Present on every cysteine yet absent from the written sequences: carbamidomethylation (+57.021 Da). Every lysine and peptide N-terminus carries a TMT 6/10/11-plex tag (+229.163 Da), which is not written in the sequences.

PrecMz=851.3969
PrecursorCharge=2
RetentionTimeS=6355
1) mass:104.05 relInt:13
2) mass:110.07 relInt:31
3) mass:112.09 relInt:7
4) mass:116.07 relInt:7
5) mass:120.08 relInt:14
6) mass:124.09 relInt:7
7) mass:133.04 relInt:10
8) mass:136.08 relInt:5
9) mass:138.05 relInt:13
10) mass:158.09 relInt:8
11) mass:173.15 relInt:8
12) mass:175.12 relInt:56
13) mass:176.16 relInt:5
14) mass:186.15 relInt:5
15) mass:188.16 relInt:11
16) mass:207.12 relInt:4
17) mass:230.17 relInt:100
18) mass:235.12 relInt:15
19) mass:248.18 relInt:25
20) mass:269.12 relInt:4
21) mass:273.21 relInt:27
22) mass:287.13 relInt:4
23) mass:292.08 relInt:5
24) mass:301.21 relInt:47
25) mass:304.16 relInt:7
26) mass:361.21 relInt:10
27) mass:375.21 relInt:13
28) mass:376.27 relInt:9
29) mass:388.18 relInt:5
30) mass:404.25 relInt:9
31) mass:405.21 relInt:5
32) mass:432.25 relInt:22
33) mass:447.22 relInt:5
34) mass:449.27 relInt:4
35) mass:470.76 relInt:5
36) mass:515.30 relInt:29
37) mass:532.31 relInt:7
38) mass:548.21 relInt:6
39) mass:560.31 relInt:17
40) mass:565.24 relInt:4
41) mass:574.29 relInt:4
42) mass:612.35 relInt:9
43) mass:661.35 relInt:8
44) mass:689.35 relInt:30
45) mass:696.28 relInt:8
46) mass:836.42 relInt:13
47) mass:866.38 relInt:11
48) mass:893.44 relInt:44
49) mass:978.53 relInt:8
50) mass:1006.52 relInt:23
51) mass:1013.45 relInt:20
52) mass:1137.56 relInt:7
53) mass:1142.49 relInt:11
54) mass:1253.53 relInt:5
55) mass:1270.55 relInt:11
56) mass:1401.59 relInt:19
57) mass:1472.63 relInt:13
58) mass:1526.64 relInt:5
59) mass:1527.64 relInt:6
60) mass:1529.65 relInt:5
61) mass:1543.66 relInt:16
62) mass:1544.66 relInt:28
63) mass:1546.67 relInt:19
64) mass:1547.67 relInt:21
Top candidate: AMQEFGIMCTER
ID confidence: 99%
Other contenders: -
Calculated monoisotopic mass: 1700.7887 Da; Mass error: -5.6 ppm; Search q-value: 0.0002; Source protein: E3 ubiquitin-protein ligase listerin (Ltn1, Q6A009); Protein positions: 83-94; Neutral mass: 1700.779 Da
Peak labels: 175.12 y(1), 304.16 y(2), 405.21 y(3), 565.24 y(4), 696.28 y(5), 866.38 y(7), 1013.45 y(8), 1142.49 y(9), 1270.55 y(10), 1401.59 y(11), 301.21 b(1), 432.25 b(2), 560.31 b(3), 689.35 b(4), 836.42 b(5), 893.44 b(6), 1006.52 b(7), 1137.56 b(8), 158.09 y(1)-NH3, 287.13 y(2)-NH3, 388.18 y(3)-NH3, 548.21 y(4)-NH3, 1253.53 y(10)-NH3, 273.21 a(1), 404.25 a(2), 532.31 a(3), 661.35 a(4), 978.53 a(7), 292.08 int. MC, 447.22 int. EFGI, 104.05 immonium M, 112.09 immonium R-NH3, 120.08 immonium F, 133.04 immonium C(cam), 230.17 intact tag

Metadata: Sample origin: Mus musculus. Sample details: material: primary lung fibroblasts; tmt channels: control, hypoosmotic, hyperosmotic, low temperature, high temperature (duplicates) mixed in one run. For digestion, trypsin was used. For these measurements the instrument was Q Exactive and fragmentation was done by HCD.